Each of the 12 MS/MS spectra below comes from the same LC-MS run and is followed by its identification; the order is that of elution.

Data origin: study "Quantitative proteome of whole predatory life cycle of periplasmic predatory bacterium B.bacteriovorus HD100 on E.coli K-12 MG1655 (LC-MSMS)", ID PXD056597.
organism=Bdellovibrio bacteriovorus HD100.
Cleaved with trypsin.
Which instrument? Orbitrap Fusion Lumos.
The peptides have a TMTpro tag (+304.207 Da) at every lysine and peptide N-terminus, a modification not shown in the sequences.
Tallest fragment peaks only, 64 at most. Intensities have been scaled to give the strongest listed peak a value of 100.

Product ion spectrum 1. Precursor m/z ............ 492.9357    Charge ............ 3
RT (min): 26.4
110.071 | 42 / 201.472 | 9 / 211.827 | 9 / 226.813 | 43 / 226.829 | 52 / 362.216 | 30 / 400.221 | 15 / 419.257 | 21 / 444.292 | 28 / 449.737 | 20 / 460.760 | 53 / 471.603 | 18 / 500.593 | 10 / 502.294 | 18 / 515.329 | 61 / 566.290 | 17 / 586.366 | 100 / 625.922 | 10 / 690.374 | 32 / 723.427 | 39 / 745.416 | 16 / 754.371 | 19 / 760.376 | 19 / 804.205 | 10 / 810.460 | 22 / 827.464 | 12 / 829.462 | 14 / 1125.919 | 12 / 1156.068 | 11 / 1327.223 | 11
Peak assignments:
  444.29 y4
  515.33 y5 +A
  586.37 y6 +A
  723.43 y7 +H
  362.22 y7++
  810.46 y8 +S
  419.26 b2 +GG
  566.29 b3 +M(+15.99)
  754.37 b5 +TS
  502.29 b3-CH4SO
  690.37 b5-CH4SO
  471.60 precursor-CH4SO+++
  110.07 Imm-H
Best match: GGM(+15.99)TSHAAVVAR
How sure: 99%
Also possible: n/a

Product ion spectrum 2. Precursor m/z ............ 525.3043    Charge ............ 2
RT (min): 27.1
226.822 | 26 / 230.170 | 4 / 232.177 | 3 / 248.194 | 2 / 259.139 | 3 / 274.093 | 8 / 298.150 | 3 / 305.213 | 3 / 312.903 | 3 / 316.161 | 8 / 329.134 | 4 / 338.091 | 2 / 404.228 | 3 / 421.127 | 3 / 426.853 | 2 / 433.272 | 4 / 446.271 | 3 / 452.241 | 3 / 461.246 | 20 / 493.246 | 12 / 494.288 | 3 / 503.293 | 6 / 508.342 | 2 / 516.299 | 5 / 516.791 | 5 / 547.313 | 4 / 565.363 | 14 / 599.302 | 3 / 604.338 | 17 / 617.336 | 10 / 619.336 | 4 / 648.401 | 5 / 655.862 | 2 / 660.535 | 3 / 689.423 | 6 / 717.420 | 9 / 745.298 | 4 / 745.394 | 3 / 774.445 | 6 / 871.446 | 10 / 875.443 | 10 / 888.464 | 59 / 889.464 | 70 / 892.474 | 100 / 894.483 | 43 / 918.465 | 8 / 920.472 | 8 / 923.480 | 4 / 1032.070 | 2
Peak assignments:
  446.27 y4
  503.29 y5 +G
  617.34 y7 +GG
  433.27 b1 +Q
  547.31 b3 +GG
  604.34 b4 +G
  717.42 b5 +I
  774.45 b6 +G
  259.14 y2-NH3
  316.16 y3-NH3
  689.42 a5
  516.30 precursor-H2O++
  516.79 precursor-NH3++
  305.21 cleaved tag
Best match: QGGGIGTR
How sure: 90%
Also possible: n/a

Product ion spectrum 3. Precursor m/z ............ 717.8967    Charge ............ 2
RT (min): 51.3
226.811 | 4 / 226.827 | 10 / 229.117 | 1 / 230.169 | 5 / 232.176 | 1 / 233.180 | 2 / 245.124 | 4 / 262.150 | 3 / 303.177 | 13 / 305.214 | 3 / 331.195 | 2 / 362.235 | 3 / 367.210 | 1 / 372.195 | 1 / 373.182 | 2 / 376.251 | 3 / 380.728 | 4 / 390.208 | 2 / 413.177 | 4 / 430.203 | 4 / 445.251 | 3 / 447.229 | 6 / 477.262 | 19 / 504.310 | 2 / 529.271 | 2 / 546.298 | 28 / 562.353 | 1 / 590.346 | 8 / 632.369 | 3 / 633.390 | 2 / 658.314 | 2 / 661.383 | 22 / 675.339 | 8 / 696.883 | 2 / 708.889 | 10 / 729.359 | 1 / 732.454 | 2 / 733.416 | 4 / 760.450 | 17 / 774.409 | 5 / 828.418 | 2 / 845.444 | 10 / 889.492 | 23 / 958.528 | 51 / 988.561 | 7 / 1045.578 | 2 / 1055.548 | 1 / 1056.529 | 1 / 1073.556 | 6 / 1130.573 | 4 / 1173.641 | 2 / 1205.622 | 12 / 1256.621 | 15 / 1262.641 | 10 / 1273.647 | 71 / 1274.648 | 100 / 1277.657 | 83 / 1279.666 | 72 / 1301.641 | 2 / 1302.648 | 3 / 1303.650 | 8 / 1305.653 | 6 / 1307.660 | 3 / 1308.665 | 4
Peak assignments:
  262.15 y2 +SR
  390.21 y3 +Q
  447.23 y4 +G
  546.30 y5 +V
  675.34 y6 +E
  774.41 y7 +V
  845.44 y8 +A
  958.53 y9 +L
  1073.56 y10 +D
  362.24 b1 +G
  477.26 b2 +D
  590.35 b3 +L
  661.38 b4 +A
  760.45 b5 +V
  889.49 b6 +E
  988.56 b7 +V
  1045.58 b8 +G
  1173.64 b9 +Q
  245.12 y2-NH3
  372.20 y3-H2O
  373.18 y3-NH3
  430.20 y4-NH3
  529.27 y5-NH3
  658.31 y6-NH3
  828.42 y8-NH3
  1055.55 y10-H2O
  1056.53 y10-NH3
  562.35 a3
  633.39 a4
  732.45 a5
  708.89 precursor-H2O++
  305.21 cleaved tag
Best match: GDLAVEVGQSR
How sure: 99%
Also possible: n/a

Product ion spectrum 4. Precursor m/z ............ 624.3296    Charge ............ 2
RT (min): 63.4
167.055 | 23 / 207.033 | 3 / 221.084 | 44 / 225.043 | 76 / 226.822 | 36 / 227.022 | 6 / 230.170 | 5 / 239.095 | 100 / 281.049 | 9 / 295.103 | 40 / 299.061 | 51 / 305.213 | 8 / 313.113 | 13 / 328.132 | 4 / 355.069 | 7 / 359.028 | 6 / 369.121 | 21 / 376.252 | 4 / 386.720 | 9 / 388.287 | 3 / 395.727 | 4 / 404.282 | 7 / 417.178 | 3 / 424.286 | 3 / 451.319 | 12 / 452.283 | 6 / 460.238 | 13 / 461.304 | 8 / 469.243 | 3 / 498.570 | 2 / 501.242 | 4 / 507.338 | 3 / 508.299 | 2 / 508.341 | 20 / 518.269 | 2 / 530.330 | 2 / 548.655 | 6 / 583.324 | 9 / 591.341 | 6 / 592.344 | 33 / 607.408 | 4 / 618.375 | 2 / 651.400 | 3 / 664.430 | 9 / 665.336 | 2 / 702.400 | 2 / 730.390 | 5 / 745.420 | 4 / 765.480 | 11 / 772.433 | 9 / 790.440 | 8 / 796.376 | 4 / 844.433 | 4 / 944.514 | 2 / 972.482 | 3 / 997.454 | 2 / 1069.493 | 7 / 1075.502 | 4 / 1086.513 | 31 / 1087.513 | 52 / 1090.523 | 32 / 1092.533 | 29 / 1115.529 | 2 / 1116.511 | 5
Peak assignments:
  518.27 y4
  665.34 y5 +F
  796.38 y6 +M
  452.28 b1 +F
  583.32 b2 +M
  730.39 b3 +F
  844.43 b4 +N
  501.24 y4-NH3
  424.29 a1
  702.40 a3
  305.21 cleaved tag
Best match: FMFNQTR
How sure: 90%
Also possible: n/a
Further peaks fit a co-eluting peptide: VGMPTM(+15.99)AVTGVGK, charge 3, m/z 624.69; its peaks: y1 451.32, b2 461.30, y2 508.34, b3 592.34, y3 607.41, y4 664.43, y5 765.48, b5 790.44

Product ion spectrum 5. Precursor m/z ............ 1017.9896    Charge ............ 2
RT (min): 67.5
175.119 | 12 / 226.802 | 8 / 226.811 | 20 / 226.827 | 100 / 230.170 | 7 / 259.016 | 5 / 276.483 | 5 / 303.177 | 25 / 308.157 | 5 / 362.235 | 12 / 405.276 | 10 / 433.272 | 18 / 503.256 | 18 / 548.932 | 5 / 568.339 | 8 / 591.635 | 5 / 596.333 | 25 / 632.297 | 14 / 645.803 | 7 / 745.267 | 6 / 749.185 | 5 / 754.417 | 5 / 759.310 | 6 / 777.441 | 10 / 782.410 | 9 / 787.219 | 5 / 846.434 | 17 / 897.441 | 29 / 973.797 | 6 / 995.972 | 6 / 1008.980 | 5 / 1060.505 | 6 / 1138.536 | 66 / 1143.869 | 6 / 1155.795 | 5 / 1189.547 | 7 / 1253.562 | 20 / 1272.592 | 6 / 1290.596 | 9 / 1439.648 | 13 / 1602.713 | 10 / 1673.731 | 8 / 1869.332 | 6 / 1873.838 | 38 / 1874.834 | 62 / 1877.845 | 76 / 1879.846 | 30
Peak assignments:
  175.12 y1 +R
  303.18 y2 +Q
  503.26 y4 +AE
  632.30 y5 +E
  846.43 y7 +TI
  1138.54 y9 +YE
  1253.56 y10 +D
  1439.65 y11 +W
  1602.71 y12 +Y
  1673.73 y13 +A
  362.24 b1 +G
  433.27 b2 +A
  596.33 b3 +Y
  782.41 b4 +W
  897.44 b5 +D
  1060.51 b6 +Y
  1189.55 b7 +E
  1290.60 b8 +T
  1272.59 b8-H2O
  405.28 a2
  568.34 a3
  754.42 a4
  1008.98 precursor-H2O++
Best match: GAYWDYETIEAEQR
How sure: 99%
Also possible: n/a

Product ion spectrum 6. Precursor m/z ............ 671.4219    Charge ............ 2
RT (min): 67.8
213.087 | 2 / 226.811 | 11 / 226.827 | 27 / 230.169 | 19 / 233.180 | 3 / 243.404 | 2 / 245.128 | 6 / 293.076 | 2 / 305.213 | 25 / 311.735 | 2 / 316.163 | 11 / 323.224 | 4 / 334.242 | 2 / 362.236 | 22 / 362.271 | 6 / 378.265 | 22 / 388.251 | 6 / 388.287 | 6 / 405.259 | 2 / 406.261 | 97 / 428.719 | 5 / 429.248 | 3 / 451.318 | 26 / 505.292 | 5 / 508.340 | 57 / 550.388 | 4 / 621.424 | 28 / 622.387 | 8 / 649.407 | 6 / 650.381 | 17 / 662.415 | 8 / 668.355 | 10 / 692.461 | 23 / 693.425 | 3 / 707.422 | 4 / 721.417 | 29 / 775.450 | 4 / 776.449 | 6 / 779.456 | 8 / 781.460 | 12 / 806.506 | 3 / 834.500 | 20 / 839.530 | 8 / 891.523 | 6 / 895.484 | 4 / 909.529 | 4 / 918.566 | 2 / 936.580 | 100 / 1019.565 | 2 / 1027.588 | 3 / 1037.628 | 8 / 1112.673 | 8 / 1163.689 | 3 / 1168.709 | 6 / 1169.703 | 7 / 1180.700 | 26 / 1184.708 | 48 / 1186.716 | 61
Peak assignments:
  451.32 y1 +K
  508.34 y2 +G
  621.42 y3 +L
  692.46 y4 +A
  839.53 y5 +F
  936.58 y6 +P
  406.26 b1 +T
  650.38 b3 +PF
  721.42 b4 +A
  834.50 b5 +L
  891.52 b6 +G
  378.27 a1
  622.39 a3
  693.43 a4
  806.51 a5
  662.42 precursor-H2O++
  245.13 PF internal
  316.16 PFA internal
  429.25 PFAL internal
  305.21 cleaved tag
Best match: TPFALGK
How sure: 99%
Also possible: n/a

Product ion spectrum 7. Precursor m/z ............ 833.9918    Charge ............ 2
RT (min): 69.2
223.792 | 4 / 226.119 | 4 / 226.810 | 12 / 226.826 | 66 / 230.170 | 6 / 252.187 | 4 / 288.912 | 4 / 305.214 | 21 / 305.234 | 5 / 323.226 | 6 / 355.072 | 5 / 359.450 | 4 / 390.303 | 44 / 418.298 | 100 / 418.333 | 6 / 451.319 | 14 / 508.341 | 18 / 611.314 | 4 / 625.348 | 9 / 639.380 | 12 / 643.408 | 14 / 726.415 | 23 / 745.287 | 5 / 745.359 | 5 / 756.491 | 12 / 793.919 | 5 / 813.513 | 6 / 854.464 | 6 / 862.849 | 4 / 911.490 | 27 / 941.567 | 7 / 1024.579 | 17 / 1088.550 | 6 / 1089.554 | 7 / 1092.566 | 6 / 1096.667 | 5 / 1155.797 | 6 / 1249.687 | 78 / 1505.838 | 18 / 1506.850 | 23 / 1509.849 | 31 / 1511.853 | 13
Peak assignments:
  451.32 y1 +K
  508.34 y2 +G
  639.38 y3 +M
  726.42 y4 +S
  854.46 y5 +Q
  911.49 y6 +G
  1024.58 y7 +L
  1249.69 y9 +PQ
  625.35 y9++
  418.30 b1 +L
  643.41 b3 +PQ
  756.49 b4 +L
  813.51 b5 +G
  941.57 b6 +Q
  390.30 a1
  226.12 PQ internal
  611.31 PQLGQS internal
  305.21 cleaved tag
Best match: LPQLGQSMGK
How sure: 99%
Also possible: n/a

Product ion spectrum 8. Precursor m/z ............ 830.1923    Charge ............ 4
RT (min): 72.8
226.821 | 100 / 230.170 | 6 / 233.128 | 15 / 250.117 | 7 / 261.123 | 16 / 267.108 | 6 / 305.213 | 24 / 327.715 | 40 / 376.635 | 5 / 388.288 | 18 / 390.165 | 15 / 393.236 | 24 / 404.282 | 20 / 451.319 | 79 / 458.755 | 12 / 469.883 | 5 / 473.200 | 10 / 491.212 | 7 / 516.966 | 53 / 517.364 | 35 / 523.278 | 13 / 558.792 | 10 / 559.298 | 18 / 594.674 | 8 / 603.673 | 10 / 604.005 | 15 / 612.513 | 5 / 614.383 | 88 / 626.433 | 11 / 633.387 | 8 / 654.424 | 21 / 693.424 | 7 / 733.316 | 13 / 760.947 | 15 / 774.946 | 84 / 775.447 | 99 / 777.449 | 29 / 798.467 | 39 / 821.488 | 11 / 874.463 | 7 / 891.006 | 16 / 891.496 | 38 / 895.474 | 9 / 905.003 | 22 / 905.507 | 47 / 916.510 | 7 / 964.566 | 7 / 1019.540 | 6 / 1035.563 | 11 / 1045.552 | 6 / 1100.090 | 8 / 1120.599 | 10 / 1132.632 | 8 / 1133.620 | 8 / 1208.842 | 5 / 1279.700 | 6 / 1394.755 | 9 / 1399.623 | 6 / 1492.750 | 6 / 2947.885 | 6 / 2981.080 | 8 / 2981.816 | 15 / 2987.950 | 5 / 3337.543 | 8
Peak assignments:
  451.32 y1 +K
  614.38 y2 +Y
  777.45 y3 +Y
  891.50 y4 +N
  1019.54 y5 +Q
  1120.60 y6 +T
  404.28 b1 +V
  517.36 b2 +L
  654.42 b3 +H
  327.72 b3++
  393.24 b4++ +M
  916.51 b5 +M
  458.76 b5++
  1045.55 b6 +E
  523.28 b6++
  558.79 b7++ +A
  774.95 b8++ +K
  516.97 b8+++
  905.00 b10++ +PY
  603.67 b10+++
  874.46 y4-NH3
  626.43 a3
  233.13 PY-CO internal
  261.12 PY internal
  390.17 PYE internal
  473.20 ETQN internal
  491.21 PYET internal
  633.39 EAK internal
  693.42 KPY internal
  733.32 PYETQN internal
  305.21 cleaved tag
  604.01 b10+++ M+1
  775.45 b8++ M+1
  905.51 b10++ M+1
Best match: VLHMMEAKPYPYETQNYYK
How sure: 99%
Also possible: n/a

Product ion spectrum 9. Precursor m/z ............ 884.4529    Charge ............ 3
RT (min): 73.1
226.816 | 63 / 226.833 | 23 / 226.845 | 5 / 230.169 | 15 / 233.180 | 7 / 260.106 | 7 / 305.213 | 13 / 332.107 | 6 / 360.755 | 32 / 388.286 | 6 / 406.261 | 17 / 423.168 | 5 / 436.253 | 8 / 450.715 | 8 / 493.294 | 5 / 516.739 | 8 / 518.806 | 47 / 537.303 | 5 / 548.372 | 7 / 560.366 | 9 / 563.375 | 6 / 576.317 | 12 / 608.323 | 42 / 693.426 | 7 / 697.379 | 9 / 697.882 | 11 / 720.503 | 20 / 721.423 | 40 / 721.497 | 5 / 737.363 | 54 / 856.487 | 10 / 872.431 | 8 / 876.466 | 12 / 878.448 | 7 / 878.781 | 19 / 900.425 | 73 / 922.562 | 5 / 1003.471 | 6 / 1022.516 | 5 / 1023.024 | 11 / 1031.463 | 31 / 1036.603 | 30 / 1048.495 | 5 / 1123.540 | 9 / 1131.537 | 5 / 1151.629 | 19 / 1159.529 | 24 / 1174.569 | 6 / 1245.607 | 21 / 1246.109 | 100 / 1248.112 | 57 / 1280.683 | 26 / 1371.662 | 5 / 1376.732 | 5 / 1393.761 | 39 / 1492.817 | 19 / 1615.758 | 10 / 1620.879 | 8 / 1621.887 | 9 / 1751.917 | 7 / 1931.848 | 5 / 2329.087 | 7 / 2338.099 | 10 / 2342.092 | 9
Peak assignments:
  720.50 y3 +KLR
  360.76 y3++
  922.56 y5 +SD
  1036.60 y6 +N
  518.81 y6++
  1151.63 y7 +D
  576.32 y7++
  1280.68 y8 +E
  1393.76 y9 +L
  697.38 y9++
  1492.82 y10 +V
  1620.88 y11 +Q
  1751.92 y12 +M
  876.47 y12++
  1022.52 y14++ +EY
  1123.54 y16++ +SD
  406.26 b1 +T
  493.29 b2 +S
  608.32 b3 +D
  737.36 b4 +E
  900.43 b5 +Y
  1031.46 b6 +M
  1159.53 b7 +Q
  1371.66 b9 +VL
  1615.76 b11 +ED
  1931.85 b14 +NSD
  1376.73 y9-NH3
  872.43 a5
  1003.47 a6
  878.45 precursor-H2O+++
  878.78 precursor-NH3+++
  260.11 MQ internal
  332.11 SDE internal
  423.17 YMQ internal
  305.21 cleaved tag
  697.88 y9++ M+1
  1023.02 y14++ M+1
  1621.89 y11 M+1
Best match: TSDEYMQVLEDNSDKLR
How sure: 99%
Also possible: n/a

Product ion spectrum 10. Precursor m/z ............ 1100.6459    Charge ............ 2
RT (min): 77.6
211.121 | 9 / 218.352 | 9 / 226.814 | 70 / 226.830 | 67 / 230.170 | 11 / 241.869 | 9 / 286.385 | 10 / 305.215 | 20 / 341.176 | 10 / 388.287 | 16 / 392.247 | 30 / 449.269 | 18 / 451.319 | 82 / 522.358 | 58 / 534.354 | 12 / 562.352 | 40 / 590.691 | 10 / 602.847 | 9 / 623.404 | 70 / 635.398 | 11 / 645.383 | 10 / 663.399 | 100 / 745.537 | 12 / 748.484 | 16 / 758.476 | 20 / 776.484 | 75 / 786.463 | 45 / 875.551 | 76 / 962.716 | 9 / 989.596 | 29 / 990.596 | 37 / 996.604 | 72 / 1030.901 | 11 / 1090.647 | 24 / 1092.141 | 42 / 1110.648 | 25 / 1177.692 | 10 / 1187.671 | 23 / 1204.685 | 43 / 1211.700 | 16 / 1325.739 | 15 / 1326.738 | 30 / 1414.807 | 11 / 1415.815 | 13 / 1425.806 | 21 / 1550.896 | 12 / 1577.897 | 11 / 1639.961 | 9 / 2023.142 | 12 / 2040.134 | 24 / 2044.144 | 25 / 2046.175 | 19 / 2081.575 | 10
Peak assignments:
  451.32 y1 +K
  522.36 y2 +A
  623.40 y3 +T
  786.46 y4 +Y
  996.60 y6 +PL
  1110.65 y7 +N
  1211.70 y8 +T
  1325.74 y9 +N
  392.25 b1 +S
  449.27 b2 +G
  562.35 b3 +L
  663.40 b4 +T
  776.48 b5 +I
  875.55 b6 +V
  989.60 b7 +N
  1090.65 b8 +T
  1204.69 b9 +N
  1577.90 b12 +PLY
  645.38 b4-H2O
  758.48 b5-H2O
  1187.67 b9-NH3
  534.35 a3
  748.48 a5
  1092.14 precursor-NH3++
  305.22 cleaved tag
Best match: SGLTIVNTNPLYTAK
How sure: 99%
Also possible: n/a

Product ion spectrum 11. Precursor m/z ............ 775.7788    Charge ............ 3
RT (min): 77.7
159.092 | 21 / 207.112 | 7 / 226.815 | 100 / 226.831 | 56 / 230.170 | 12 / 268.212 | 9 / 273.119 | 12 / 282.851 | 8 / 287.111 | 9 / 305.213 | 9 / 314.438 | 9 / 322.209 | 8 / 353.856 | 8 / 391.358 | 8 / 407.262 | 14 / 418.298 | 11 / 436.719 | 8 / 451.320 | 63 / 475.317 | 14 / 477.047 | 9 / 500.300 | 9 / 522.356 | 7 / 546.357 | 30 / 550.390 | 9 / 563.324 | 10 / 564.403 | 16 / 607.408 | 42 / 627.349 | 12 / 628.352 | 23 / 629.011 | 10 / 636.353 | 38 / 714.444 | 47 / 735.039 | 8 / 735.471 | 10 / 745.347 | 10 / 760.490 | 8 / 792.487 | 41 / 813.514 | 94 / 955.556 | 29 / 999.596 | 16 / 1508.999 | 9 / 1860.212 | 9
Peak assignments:
  451.32 y1 +K
  550.39 y2 +V
  607.41 y3 +G
  735.47 y4 +Q
  792.49 y5 +G
  955.56 y6 +Y
  418.30 b1 +I
  475.32 b2 +G
  546.36 b3 +A
  714.44 b5 +PA
  813.51 b6 +V
  999.60 b7 +W
  273.12 SQG internal
  159.09 Imm-W
  305.21 cleaved tag
Best match: IGAPAVWSQGVYGQGVK
How sure: 99%
Also possible: n/a

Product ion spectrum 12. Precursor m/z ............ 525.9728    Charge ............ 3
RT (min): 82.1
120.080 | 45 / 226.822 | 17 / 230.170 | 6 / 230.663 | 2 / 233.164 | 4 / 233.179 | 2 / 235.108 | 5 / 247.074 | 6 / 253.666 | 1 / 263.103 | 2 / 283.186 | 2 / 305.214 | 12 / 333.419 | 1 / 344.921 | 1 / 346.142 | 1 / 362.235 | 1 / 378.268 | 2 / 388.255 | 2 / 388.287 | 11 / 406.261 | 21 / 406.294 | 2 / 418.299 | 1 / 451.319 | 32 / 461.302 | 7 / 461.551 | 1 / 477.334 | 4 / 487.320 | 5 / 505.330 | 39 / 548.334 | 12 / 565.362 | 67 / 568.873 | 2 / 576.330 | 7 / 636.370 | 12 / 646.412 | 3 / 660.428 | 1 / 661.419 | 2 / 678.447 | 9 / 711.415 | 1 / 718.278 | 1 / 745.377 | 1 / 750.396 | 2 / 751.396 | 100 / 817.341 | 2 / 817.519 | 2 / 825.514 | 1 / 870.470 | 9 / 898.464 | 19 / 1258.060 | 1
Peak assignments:
  451.32 y1 +K
  565.36 y2 +N
  283.19 y2++
  678.45 y3 +L
  825.51 y4 +F
  406.26 b1 +T
  505.33 b2 +V
  636.37 b3 +M
  751.40 b4 +D
  898.46 b5 +F
  548.33 y2-NH3
  661.42 y3-NH3
  487.32 b2-H2O
  378.27 a1
  477.33 a2
  870.47 a5
  235.11 DF-CO internal
  247.07 MD internal
  263.10 DF internal
  346.14 VMD internal
  120.08 Imm-F
  305.21 cleaved tag
Best match: TVMDFLNK
How sure: 99%
Also possible: n/a